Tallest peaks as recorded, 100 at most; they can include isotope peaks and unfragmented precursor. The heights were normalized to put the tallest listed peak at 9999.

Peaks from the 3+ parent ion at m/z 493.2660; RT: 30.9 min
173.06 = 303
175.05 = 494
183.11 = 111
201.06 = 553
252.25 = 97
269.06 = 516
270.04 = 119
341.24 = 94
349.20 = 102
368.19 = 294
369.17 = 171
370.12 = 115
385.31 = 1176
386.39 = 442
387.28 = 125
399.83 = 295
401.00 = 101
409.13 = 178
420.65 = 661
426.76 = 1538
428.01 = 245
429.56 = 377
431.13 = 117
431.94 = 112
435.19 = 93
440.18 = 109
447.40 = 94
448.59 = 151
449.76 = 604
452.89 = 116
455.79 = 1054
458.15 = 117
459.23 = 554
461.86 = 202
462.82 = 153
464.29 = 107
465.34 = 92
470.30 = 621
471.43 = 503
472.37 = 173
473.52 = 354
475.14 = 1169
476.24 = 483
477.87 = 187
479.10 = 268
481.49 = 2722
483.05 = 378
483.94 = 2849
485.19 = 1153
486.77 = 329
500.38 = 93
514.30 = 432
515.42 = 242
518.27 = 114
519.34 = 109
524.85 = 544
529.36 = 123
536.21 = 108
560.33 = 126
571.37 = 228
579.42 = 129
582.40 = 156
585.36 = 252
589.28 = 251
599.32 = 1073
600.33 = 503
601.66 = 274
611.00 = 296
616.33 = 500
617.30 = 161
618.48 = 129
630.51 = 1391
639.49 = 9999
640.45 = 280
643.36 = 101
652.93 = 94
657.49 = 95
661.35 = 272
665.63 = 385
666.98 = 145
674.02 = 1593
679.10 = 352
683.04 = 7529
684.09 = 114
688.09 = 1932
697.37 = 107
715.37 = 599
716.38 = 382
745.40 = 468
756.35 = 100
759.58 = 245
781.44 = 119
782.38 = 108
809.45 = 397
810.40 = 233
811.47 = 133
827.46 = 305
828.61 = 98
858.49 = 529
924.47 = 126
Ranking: {"LSGGDHLHTGTVVGK": "99%"}
PTMs: none; Chemical formula: C63H104N20O21; Calculated mass: 1476.7685 Da; Bond coverage: 6 of 14; From protein: Ribulose bisphosphate carboxylase large chain (cbbL, A0A1E7YS71); Location: 312-326; Protein's organism: Acidithiobacillus caldus; Order not shown by the fragments: G4-D5, H6-L7, T9-K15
Annotation: 173.06: a2 | 201.06: b2 | 385.31: y4-NH3 | 386.39: y4-NH3 13C | 399.83: y8++ | 426.76: y13+++ | 455.79: y14+++ | 524.85: y10++ | 611.00: y12++ | 630.51: y13-H2O++ | 639.49: y13++ | 661.35: y7 | 674.02: y14-H2O++ | 683.04: y14++

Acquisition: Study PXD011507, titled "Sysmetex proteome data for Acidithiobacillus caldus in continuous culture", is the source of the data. The sample material stems from Acidithiobacillus caldus. Reference proteome of the acidophilic sulfur-oxidising bacterium Acidithiobacillus caldus grown axenically in continuous culture, part of a biomining project studying planktonic and biofilm cells of single and mixed acidophile cultures on chalcopyrite. Sample details: strain: DSM 8584; genome: GCF_000175575.2; setting: axenic continuous culture, 38 °C; medium: Mackintosh basal salt medium with 5 mM potassium tetrathionate, pH 2.0. The protease used was trypsin. Instrument and fragmentation method: LTQ Orbitrap Elite, CID. The fragment scans are low resolution (about ±0.5 m/z).